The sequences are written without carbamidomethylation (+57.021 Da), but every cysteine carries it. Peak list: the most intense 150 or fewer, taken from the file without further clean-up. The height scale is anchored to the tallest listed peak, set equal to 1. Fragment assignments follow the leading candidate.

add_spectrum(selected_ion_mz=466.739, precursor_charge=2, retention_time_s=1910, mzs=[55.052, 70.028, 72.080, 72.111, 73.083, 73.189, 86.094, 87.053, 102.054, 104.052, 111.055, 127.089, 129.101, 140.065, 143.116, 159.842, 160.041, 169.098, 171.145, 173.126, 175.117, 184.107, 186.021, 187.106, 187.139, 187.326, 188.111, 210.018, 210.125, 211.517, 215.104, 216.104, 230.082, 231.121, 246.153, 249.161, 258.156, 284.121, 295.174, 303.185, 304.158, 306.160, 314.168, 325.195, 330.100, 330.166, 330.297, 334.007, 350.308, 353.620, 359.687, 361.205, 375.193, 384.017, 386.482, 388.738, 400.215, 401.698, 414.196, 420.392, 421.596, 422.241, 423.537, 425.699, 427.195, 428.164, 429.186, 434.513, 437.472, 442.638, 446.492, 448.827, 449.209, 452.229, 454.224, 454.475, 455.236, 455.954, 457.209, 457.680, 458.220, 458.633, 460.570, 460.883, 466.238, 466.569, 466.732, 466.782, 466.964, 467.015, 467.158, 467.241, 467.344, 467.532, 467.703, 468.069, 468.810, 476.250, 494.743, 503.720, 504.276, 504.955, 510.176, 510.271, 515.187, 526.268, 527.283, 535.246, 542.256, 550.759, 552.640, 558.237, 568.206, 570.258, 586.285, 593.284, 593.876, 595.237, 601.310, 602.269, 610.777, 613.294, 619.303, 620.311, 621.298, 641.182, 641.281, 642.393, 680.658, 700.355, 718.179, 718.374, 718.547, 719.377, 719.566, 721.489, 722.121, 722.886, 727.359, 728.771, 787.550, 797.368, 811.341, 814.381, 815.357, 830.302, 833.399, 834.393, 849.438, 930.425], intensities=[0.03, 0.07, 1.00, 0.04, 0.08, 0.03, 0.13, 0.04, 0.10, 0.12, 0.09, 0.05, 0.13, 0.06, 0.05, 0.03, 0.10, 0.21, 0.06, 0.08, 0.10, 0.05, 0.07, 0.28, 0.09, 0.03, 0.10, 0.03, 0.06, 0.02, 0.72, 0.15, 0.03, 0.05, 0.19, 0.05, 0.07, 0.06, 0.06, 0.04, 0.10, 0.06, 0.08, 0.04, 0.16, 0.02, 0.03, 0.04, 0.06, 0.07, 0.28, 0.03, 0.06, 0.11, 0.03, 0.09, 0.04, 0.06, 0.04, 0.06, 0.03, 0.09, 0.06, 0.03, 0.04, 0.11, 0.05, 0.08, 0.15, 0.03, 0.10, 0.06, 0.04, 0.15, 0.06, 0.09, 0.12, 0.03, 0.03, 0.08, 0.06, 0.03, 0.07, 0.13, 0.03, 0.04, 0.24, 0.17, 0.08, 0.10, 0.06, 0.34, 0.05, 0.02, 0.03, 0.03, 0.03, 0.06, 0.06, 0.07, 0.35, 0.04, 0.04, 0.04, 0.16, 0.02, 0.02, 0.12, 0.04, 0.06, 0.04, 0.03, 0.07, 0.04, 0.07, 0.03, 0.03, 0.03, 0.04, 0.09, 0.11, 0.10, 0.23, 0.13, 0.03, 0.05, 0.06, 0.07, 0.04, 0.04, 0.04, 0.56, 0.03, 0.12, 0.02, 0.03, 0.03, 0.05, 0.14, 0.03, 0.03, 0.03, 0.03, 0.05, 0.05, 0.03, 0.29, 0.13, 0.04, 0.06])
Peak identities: 175.117: y1 +R, 304.158: y2 +E, 504.276: y4 +SI, 619.303: y5 +D, 718.374: y6 +V, 359.687: y6(2+), 833.399: y7 +D, 215.104: b2 +VD, 314.168: b3 +V, 400.215: y3-NH3, 602.269: y5-NH3, 700.355: y6-H2O, 187.106: a2, 458.220: prec-NH3(2+), 330.166: int. SIE, 72.080: imm. V, 86.094: imm. L/I, 102.054: imm. E, 73.083: imm. V M+1, 188.111: a2 M+1, 216.104: b2 M+1, 620.311: y5 M+1, 719.377: y6 M+1
Proposed peptides:
1) VDVDSIER: 99%
Mods: none | Calculated monoisotopic mass: 931.4611 Da | Matched intensity: 38% | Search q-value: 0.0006

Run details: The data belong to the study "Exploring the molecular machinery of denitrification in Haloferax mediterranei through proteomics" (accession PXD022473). In terms of species, the sample is from Haloferax mediterranei ATCC 33500. Conditions of this sample: strain: R-4 (ATCC 33500); material: membrane fraction (detergent micelles); genotype: wild type; treatment: anaerobic with 50 mM nitrate (denitrifying); time: 6 days anaerobic incubation; medium: 20% salt water with 0.5% yeast extract; extract: Triton X-100 solubilised membrane proteins; method: reversed-phase peptide LC, positive ESI QTOF, Auto MS/MS. Proteins were subjected to digestion with trypsin. Fragmentation type: CID.